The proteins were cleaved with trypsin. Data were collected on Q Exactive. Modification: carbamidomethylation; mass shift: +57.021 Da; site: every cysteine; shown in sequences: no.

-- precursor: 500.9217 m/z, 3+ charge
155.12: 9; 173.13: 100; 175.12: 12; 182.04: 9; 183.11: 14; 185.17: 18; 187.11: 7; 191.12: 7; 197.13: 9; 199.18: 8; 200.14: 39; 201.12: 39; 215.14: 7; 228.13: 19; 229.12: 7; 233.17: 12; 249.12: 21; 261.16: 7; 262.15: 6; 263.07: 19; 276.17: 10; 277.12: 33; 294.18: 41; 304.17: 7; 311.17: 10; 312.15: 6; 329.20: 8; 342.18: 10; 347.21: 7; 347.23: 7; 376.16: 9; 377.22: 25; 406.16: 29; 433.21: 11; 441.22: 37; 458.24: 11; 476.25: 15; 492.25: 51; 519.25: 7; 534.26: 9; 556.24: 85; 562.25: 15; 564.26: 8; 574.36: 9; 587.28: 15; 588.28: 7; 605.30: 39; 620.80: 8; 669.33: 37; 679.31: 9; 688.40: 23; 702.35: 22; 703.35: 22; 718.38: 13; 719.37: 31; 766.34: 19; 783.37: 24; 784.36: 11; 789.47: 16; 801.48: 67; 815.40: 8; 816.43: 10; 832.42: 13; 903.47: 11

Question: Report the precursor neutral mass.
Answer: Neutral mass = 3 × (m/z − 1.00728) = 1499.743 Da.

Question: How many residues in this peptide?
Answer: The peptide has 12 residues.

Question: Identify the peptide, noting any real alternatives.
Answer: AKFEEINM(ox)DLFK [confident, 99%]

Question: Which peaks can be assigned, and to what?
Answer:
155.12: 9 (?); 173.13: 100 (?); 175.12: 12 (?); 182.04: 9 (?); 183.11: 14 (b2-NH3+); 185.17: 18 (?); 187.11: 7 (?); 191.12: 7 (?); 197.13: 9 (?); 199.18: 8 (?); 200.14: 39 (b2+); 201.12: 39 (?); 215.14: 7 (?); 228.13: 19 (?); 229.12: 7 (?); 233.17: 12 (?); 249.12: 21 (?); 261.16: 7 (?); 262.15: 6 (?); 263.07: 19 (?); 276.17: 10 (y2-H2O+); 277.12: 33 (?); 294.18: 41 (y2+); 304.17: 7 (?); 311.17: 10 (?); 312.15: 6 (?); 329.20: 8 (b3-H2O+); 342.18: 10 (?); 347.21: 7 (b3+); 347.23: 7 (?); 376.16: 9 (int M(ox)DL); 377.22: 25 (?); 406.16: 29 (int FEE); 433.21: 11 (?); 441.22: 37 (?); 458.24: 11 (b4-H2O+); 476.25: 15 (b4+); 492.25: 51 (?); 519.25: 7 (int FEEI); 534.26: 9 (int KFEE); 556.24: 85 (?); 562.25: 15 (?); 564.26: 8 (?); 574.36: 9 (?); 587.28: 15 (b5-H2O+); 588.28: 7 (?); 605.30: 39 (b5+); 620.80: 8 (?); 669.33: 37 (y5+); 679.31: 9 (?); 688.40: 23 (?); 702.35: 22 (?); 703.35: 22 (?); 718.38: 13 (b6+); 719.37: 31 (y6-CH4SO+); 766.34: 19 (y6-NH3+); 783.37: 24 (y6+); 784.36: 11 (?); 789.47: 16 (?); 801.48: 67 (?); 815.40: 8 (b7-NH3+); 816.43: 10 (?); 832.42: 13 (b7+); 903.47: 11 (?)

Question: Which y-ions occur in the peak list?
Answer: y2, y5 and y6.

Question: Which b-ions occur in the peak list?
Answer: b2, b3, b4, b5, b6 and b7.